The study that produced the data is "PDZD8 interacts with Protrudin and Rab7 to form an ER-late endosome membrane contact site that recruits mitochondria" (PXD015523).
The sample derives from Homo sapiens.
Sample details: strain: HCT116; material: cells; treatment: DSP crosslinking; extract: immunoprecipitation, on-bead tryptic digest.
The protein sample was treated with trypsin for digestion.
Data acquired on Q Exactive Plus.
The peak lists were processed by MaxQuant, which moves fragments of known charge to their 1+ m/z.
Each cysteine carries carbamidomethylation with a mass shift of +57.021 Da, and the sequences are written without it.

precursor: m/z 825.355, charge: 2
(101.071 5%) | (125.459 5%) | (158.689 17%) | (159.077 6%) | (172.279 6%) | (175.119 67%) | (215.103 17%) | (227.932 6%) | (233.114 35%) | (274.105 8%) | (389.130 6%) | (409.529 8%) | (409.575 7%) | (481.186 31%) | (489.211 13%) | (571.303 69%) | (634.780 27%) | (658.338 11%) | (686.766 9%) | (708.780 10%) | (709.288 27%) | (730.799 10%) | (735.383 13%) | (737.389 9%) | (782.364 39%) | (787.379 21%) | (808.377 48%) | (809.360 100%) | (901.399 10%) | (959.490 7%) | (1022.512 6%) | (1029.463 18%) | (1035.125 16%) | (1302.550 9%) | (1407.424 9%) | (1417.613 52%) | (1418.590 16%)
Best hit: DRWISENQDSADVD
Match probability: 99%
PTMs: none; Elemental formula: C67H100N20O29; Calculated mass: 1648.6965 Da; Explained intensity: 34%; Protein match: Probable E3 ubiquitin-protein ligase HERC1 (HERC1, Q15751); Taxon: Homo sapiens; Measured neutral mass: 1648.695 Da; Termini: one end was not made by the enzyme; Order not fixed by the main ion series: D1-I4, D9-A11, V13-D14
Assigned peaks:
101.071	immonium Q
215.103	y(2)-18
233.114	y(2)
274.105	internal DSA
389.130	internal DSAD
571.303	b(4)
658.338	b(5)
787.379	b(6)
901.399	b(7)
1029.463	b(8)
1302.550	b(11)
1417.613	b(12)